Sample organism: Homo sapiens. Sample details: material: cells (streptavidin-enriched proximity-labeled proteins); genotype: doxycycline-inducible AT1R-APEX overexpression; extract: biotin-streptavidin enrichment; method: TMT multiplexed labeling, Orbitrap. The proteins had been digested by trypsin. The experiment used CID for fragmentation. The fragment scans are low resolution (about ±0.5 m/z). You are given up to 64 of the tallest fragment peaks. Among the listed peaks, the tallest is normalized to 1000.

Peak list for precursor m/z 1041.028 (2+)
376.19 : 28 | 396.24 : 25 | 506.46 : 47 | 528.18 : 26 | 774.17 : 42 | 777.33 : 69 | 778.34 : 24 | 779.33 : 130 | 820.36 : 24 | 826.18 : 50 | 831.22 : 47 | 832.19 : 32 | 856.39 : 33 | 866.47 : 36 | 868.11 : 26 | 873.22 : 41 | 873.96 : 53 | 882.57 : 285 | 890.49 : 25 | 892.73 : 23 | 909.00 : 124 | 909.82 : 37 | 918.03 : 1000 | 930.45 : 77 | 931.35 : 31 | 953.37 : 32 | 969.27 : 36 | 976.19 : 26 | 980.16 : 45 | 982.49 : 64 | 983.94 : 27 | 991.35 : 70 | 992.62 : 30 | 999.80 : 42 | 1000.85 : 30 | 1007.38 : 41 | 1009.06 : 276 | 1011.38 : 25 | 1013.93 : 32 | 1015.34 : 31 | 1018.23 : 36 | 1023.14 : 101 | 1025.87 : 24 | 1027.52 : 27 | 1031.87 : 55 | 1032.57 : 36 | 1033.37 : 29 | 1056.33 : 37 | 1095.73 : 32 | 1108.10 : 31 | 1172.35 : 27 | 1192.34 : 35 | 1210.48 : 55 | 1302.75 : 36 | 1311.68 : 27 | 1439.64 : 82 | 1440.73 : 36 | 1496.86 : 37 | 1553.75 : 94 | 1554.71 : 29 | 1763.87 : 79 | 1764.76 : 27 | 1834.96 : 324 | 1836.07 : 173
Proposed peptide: [+229.1629]-YLSSVSSQETQGGPLAPM [0.99]
Theoretical neutral mass: 2080.0350 Da
Explained intensity: 29%
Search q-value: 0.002
Source protein: Methylcrotonoyl-CoA carboxylase subunit alpha, mitochondrial (MCCC1, Q96RQ3)
Order taken from the database: Y1-L2, S3-V5, Q8-E9, P14-L15, P17-M18
What each peak is:
376.19 : 28 "?" | 396.24 : 25 "?" | 506.46 : 47 "b2" | 528.18 : 26 "y5" | 774.17 : 42 "?" | 777.33 : 69 "?" | 778.34 : 24 "?" | 779.33 : 130 "b5" | 820.36 : 24 "?" | 826.18 : 50 "?" | 831.22 : 47 "?" | 832.19 : 32 "?" | 856.39 : 33 "?" | 866.47 : 36 "b6" | 868.11 : 26 "?" | 873.22 : 41 "?" | 873.96 : 53 "?" | 882.57 : 285 "?" | 890.49 : 25 "?" | 892.73 : 23 "?" | 909.00 : 124 "?" | 909.82 : 37 "?" | 918.03 : 1000 "?" | 930.45 : 77 "?" | 931.35 : 31 "?" | 953.37 : 32 "b7" | 969.27 : 36 "?" | 976.19 : 26 "?" | 980.16 : 45 "?" | 982.49 : 64 "y10-H2O" | 983.94 : 27 "?" | 991.35 : 70 "?" | 992.62 : 30 "?" | 999.80 : 42 "?" | 1000.85 : 30 "?" | 1007.38 : 41 "?" | 1009.06 : 276 "?" | 1011.38 : 25 "?" | 1013.93 : 32 "?" | 1015.34 : 31 "?" | 1018.23 : 36 "?" | 1023.14 : 101 "?" | 1025.87 : 24 "?" | 1027.52 : 27 "?" | 1031.87 : 55 "?" | 1032.57 : 36 "?" | 1033.37 : 29 "?" | 1056.33 : 37 "?" | 1095.73 : 32 "?" | 1108.10 : 31 "?" | 1172.35 : 27 "?" | 1192.34 : 35 "?" | 1210.48 : 55 "b9" | 1302.75 : 36 "y13" | 1311.68 : 27 "b10" | 1439.64 : 82 "b11" | 1440.73 : 36 "b11 M+1" | 1496.86 : 37 "b12" | 1553.75 : 94 "b13" | 1554.71 : 29 "b13 M+1" | 1763.87 : 79 "b15" | 1764.76 : 27 "b15 M+1" | 1834.96 : 324 "b16" | 1836.07 : 173 "b16 M+1"